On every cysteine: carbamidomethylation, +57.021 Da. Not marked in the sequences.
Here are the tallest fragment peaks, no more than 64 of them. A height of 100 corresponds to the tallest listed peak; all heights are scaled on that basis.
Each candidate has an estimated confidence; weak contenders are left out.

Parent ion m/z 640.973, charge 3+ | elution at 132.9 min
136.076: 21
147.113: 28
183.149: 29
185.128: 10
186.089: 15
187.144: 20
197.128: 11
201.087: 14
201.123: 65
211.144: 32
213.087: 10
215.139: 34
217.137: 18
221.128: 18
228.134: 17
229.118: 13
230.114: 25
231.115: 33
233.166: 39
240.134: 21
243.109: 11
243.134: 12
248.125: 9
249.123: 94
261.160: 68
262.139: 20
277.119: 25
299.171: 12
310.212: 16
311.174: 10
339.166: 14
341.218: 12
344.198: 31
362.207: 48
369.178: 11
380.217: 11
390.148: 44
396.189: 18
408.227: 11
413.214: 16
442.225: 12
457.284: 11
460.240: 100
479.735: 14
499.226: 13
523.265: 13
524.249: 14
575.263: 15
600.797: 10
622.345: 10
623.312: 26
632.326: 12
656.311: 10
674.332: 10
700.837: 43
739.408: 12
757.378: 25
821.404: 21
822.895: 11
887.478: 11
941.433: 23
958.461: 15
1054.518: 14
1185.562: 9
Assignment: EFMLAEIEHFVDPTDK (confidence 0.99)
PTMs: none
Formula: C87H129N19O28S
Calculated mass: 1919.8975 Da
Share of listed intensity explained: 38%
Bonds covered: 11 of 15
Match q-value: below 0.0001
Residues whose order the peaks leave open: E1-F2, A5-E6, I7-E8, P13-T14
Labelled peaks: 147.113 is y1; 249.123 is a2; 262.139 is y2; 277.119 is b2; 390.148 is b3-H2O; 442.225 is y4-H2O; 460.240 is y4; 479.735 is y8(2+); 499.226 is int HFVD; 575.263 is y5; 600.797 is y10(2+); 656.311 is y11-H2O(2+); 674.332 is y6; 700.837 is y12(2+); 757.378 is y13(2+); 821.404 is y7; 822.895 is y14(2+); 941.433 is y8-NH3; 958.461 is y8

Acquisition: The specimen is from Nematostella vectensis. The proteins underwent trypsin digestion. Tandem mass spectra were obtained on Q Exactive by means of HCD fragmentation.